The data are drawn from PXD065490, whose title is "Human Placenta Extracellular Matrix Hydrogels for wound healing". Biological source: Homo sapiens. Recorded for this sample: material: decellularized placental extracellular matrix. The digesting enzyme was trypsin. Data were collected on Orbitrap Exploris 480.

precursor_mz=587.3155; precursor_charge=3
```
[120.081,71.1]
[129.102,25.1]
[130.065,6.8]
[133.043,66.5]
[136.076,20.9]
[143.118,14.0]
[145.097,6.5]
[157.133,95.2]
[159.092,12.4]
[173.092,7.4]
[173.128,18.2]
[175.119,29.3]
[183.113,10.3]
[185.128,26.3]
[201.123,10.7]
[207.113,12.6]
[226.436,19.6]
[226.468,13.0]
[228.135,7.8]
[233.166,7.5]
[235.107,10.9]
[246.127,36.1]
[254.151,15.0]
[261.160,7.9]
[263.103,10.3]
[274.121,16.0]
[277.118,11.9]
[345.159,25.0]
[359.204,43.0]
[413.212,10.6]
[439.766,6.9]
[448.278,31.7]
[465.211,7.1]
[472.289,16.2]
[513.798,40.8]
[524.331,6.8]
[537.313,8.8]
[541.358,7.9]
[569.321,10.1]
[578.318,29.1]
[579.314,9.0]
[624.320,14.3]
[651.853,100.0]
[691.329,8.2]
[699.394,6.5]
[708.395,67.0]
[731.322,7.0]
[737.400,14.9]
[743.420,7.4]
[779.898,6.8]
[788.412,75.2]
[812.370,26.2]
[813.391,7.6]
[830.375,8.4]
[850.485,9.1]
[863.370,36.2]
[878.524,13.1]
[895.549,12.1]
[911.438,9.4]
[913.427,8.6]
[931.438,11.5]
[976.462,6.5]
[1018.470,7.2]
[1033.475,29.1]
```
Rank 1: ALC(cam)LFEMPTGVPLRR (prob. 99%)
Mass error: -1.5 ppm
Backbone bonds with an ion: 8 of 14
From protein: Diamine oxidase [copper-containing] (AOC1, P19801)
Protein positions: 415-429
Taxon: Homo sapiens
Precursor neutral mass: 1758.925 Da
Identified fragments:
- 175.119: y1
- 541.358: y4
- 895.549: y8
- 448.278: y8^2
- 513.798: y9^2
- 578.318: y10^2
- 651.853: y11^2
- 708.395: y12^2
- 788.412: y13^2
- 185.128: b2
- 345.159: b3
- 524.331: y4-NH3
- 878.524: y8-NH3
- 439.766: y8-NH3^2
- 699.394: y12-H2O^2
- 779.898: y13-NH3^2
- 157.133: a2
- 233.166: int. LF-CO
- 246.127: int. LC(cam)-CO
- 254.151: int. GVP
- 261.160: int. LF
- 274.121: int. LC(cam)
- 277.118: int. FE
- 120.081: imm. F
- 133.043: imm. C(cam)
Looks chimeric with: ALC(cam)DRDVTVTAIGIGDMFHEK, charge 4, m/z 587.79; its peaks: y3 413.212, y5 691.329, y7 863.370, y8 976.462, y9 1033.475